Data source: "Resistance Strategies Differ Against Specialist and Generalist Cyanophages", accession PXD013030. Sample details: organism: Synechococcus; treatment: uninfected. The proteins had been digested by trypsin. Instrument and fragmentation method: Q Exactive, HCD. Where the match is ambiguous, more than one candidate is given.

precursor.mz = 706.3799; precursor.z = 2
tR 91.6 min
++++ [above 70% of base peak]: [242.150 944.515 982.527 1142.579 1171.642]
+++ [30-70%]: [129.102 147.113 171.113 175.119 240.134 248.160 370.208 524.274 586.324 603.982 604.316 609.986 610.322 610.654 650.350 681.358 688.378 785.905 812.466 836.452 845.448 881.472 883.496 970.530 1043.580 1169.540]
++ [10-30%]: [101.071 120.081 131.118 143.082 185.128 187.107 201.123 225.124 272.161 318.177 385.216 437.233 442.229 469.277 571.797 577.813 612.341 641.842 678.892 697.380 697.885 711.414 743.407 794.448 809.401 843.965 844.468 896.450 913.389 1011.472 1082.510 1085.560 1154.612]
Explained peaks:
* 147.113 = y1
* 248.160 = y2
* 385.216 = y3
* 612.341 = y5
* 711.414 = y6
* 812.466 = y7
* 883.496 = y8
* 970.530 = y9
* 1085.560 = y10
* 1142.579 = y11
* 571.797 = y11^2
* 171.113 = b2
* 442.229 = b5
* 129.102 = y1-18
* 794.448 = y7-18
* 896.450 = b10-18
* 697.380 = prec-18^2
* 272.161 = int ATV
* 697.885 = prec-18^2 iso1
Potential peptides:
1. LGVGDSATVNLHTK [99%]
Elemental formula: C60H102N18O21 | Calculated mass: 1410.7467 Da | Measured neutral mass: 1410.745 Da | Residues the ladder does not order: L1-G2, N10-L11
Probable second peptide in the scan: IQQVVNELRGEK [z=2] - b2 242.150, b3 370.208, b4 469.277, y7 845.448, y8 944.515, y9 1043.580, y10 1171.642